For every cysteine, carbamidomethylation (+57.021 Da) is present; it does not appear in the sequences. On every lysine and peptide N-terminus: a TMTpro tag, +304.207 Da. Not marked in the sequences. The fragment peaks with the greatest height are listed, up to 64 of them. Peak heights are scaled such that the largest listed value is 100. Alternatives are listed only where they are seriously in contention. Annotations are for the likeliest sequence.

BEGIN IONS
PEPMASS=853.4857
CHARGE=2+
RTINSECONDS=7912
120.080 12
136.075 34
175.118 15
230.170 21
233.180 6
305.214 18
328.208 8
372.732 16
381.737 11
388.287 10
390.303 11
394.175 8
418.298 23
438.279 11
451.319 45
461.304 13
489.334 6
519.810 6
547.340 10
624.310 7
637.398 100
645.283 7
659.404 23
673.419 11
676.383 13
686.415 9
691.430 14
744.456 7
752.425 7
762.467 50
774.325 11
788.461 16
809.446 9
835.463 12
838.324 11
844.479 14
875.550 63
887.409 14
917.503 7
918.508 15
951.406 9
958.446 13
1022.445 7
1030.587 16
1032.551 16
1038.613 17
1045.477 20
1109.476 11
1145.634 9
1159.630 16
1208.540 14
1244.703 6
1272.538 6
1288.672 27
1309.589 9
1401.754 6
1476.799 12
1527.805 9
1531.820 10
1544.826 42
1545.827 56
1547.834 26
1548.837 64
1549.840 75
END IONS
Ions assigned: y1 175.118, y7 788.461, y8 917.503, y9 1030.587, y10 1159.630, y11 1288.672, b1 418.298, b2 547.340, b3 676.383, b5 918.508, b6 1032.551, b7 1145.634, b8 1244.703, a1 390.303, parent-H2O++ 844.479, whole tag 305.214
Candidates:
#1 LEELENLVSSLR [99%]
Formula: C68[13C]7H129N17[15N]2O25; Calculated monoisotopic mass: 1704.9583 Da; Precursor mass error: -0.8 ppm; Bonds covered: 9 of 11; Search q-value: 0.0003; From protein: Tenascin (TNC, P24821); Position in protein: 126-137; Protein's organism: Homo sapiens; Neutral mass: 1704.957 Da

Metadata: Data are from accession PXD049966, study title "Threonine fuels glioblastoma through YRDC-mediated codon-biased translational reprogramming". Sample species: Homo sapiens. Digestion enzyme: trypsin. MS instrument: Orbitrap Fusion Lumos | fragmentation: HCD.